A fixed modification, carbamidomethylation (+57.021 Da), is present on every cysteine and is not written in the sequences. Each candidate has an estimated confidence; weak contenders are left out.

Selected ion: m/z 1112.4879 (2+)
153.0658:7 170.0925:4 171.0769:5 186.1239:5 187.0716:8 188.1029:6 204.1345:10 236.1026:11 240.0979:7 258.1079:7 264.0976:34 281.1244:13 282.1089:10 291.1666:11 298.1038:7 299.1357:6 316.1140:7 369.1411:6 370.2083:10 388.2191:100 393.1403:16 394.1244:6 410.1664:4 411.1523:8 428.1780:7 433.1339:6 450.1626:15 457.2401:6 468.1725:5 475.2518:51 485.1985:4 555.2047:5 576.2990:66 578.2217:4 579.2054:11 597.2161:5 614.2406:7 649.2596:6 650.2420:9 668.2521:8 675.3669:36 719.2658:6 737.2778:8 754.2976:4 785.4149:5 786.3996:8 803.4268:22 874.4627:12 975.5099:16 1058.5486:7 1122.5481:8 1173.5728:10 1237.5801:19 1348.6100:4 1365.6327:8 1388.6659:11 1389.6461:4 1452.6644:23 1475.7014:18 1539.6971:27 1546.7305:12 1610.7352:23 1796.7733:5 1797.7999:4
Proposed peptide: (ac)-QQEGEASSQDM(ox)TAQVTSPSGK
Est. probability: 0.35
Next best: none
Annotated peaks: 388.22 is y4, 576.30 is y6, 475.25 is y5, 675.37 is y7, 1539.70 is y15, 1610.74 is y16, 1452.66 is y14, 803.43 is y8, 1237.58 is y12, 1475.70 is y15-CH4SO, 975.51 is y10, 281.12 is b2-H2O, 874.46 is y9, 1546.73 is y16-CH4SO, 1388.67 is y14-CH4SO, 291.17 is y3, 282.11 is b2-NH3, 204.13 is y2, 370.21 is y4-H2O, 1173.57 is y12-CH4SO, 187.07 is internal EG, 668.25 is b6-NH3, 786.40 is y8-NH3, 411.15 is b3-NH3, 1122.55 is y11, 1365.63 is y13, 316.11 is internal EGE, 428.18 is b3, 240.10 is internal QE-H2O, 258.11 is internal QE, 614.24 is b5, 298.10 is internal EGE-H2O, 1058.55 is y11-CH4SO, 457.24 is y5-H2O, 299.14 is b2, 597.22 is b5-NH3, 468.17 is b4-NH3, 186.12 is y2-H2O, 171.08 is b1, 785.41 is y8-H2O, 1348.61 is y13-NH3, 410.17 is b3-H2O, 485.20 is b4, 754.30 is b7-H2O

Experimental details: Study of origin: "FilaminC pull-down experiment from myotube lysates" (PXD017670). Organisms in this study: Homo sapiens and Mus musculus. Pull-down study testing whether FILIP1 and other myotube proteins bind differently to two filamin C (FLNc) fragments. His-tagged FLNc domains 1-3 and domains 18-21 on Ni-NTA beads were used as bait in lysates of differentiated mouse C2 myotubes, with empty beads as control; one gel band per lane was analysed. Experimental condition: strain: C2 myotubes; material: myotube lysate pull-down eluate (gel band). The protein sample was treated with trypsin for digestion. Instrument = Q Exactive. Fragment m/z values are singly charged equivalents where a charge could be assigned, and as recorded otherwise.